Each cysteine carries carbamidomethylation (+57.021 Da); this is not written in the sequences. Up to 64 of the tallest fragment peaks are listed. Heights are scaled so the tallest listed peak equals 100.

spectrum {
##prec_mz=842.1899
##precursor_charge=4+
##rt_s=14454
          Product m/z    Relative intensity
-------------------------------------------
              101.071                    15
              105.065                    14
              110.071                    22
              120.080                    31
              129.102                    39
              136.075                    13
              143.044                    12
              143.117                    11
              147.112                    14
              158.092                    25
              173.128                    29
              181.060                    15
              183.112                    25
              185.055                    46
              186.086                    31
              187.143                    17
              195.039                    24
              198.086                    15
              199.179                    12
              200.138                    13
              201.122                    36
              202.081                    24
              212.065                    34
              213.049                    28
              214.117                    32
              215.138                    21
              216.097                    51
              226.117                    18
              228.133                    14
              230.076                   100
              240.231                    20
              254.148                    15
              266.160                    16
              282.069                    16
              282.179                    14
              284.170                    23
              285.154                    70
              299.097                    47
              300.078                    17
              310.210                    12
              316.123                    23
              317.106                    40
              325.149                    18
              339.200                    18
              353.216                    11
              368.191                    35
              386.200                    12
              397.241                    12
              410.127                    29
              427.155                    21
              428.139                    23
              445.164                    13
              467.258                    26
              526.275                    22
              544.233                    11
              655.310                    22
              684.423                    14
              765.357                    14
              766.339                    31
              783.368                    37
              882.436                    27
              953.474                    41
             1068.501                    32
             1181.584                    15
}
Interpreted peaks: y1 +K (147.112), y2 +H (284.170), y4 +NQ (526.275), y5 +E (655.310), y6 +Q (783.368), y7 +V (882.436), y8 +A (953.474), y9 +D (1068.501), y10 +L (1181.584), b2 +DN (230.076), b3 +S (317.106), b4 +Q (445.164), b5 +V (544.233), y1-18 (129.102), y2-18 (266.160), y6-18 (765.357), y6-17 (766.339), b2-18 (212.065), b2-17 (213.049), b3-18 (299.097), b3-17 (300.078), b4-18 (427.155), b4-17 (428.139), a2 (202.081), internal-NA-28 (158.092), internal-VT-28 (173.128), internal-VT-18 (183.112), internal-NA (186.086), internal-LT-28 (187.143), internal-SQ-18 (198.086), internal-QV-28 (200.138), internal-VT (201.122), internal-VN (214.117), internal-LT (215.138), internal-SQ (216.097), internal-QV (228.133), internal-VNA (285.154), internal-NAVT (386.200), imm(Q) (101.071), imm(H) (110.071)
Candidates: {"DNSQVNAVTVLTLLDKLVNM(+15.99)LDAVQENQHK": "90%"}
Mods: oxidation on M20
Formula: C143H241N41O50S
Explained intensity: 71%
Bonds covered: 13 of 29
Taxon: Homo sapiens
Residues whose order the peaks leave open: D1-N2, N6-M20, N27-Q28

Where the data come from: The material is from Homo sapiens. Recorded for this sample: strain: primary human umbilical vein endothelial cells (HUVEC); material: cells; extract: nuclear protein fraction; treatment: untreated control; method: Q Exactive, data-dependent label-free. Protease for the digest: trypsin. How were the ions fragmented? By HCD.